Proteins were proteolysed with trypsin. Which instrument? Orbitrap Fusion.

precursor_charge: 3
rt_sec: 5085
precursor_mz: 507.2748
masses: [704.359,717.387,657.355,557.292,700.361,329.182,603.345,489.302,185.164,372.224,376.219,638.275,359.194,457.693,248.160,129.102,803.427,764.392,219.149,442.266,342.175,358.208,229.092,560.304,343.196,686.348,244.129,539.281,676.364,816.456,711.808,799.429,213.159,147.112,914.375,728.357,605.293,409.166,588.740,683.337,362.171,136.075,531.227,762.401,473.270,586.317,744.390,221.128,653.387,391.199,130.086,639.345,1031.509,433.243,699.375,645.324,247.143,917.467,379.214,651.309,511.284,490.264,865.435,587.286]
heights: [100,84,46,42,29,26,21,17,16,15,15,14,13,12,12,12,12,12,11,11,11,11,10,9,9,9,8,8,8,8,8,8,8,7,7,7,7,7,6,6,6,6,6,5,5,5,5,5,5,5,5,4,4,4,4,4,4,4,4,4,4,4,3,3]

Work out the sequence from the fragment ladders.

For the precursor at m/z 507.2748 in charge state 3+, the neutral mass is 1518.803 Da.

y ladder, read from the C-terminal end, beginning with water plus a proton (19.018):
y1 147.112: +128.094 = K
y2 248.160: +101.048 = T
y3 376.219: +128.059 = Q
y4 489.302: +113.083 = L/I
y5 603.345: +114.043 = N
y6 717.387: +114.042 = N
y7 816.456: +99.069 = V
Subtracting the last y ion from MH+: 703.35 = residues left unassigned

Starting from a proton (1.007), the b series reads from the N-terminus:
b2 244.129: +243.122 = maybe D + K, or R + S; order not shown
b3 343.196: +99.067 = V
b4 442.266: +99.070 = V
b5 557.292: +115.026 = D
b6 704.359: +147.067 = F
b7 803.427: +99.068 = V
b8 917.467: +114.040 = N
b9 1031.509: +114.042 = N

So far the sequence reads [gap 243.122]VVDFVNNLQTK, with masses in place of the unread parts. Mass does not tell L from I, so L stands for either.

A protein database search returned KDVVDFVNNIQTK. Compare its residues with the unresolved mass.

- KD: calculated 243.122, observed 243.122
Whole peptide: calculated 1518.804 Da, measured 1518.803.

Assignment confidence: confident
What each peak is: 129.102 -> y1-H2O, 130.086 -> y1-NH3, 147.112 -> y1, 219.149 -> internal FV-CO, 229.092 -> internal NN, 244.129 -> b2, 247.143 -> internal FV, 248.160 -> y2, 342.175 -> internal NNI, 343.196 -> b3, 358.208 -> y3-H2O, 359.194 -> y6 2+, 362.171 -> internal VDF, 376.219 -> y3, 442.266 -> b4, 489.302 -> y4, 539.281 -> b5-H2O, 557.292 -> b5, 586.317 -> y5-NH3, 603.345 -> y5, 676.364 -> a6, 686.348 -> b6-H2O, 699.375 -> y6-H2O, 700.361 -> y6-NH3, 704.359 -> b6, 717.387 -> y6, 799.429 -> y7-NH3, 803.427 -> b7, 816.456 -> y7, 917.467 -> b8, 1031.509 -> b9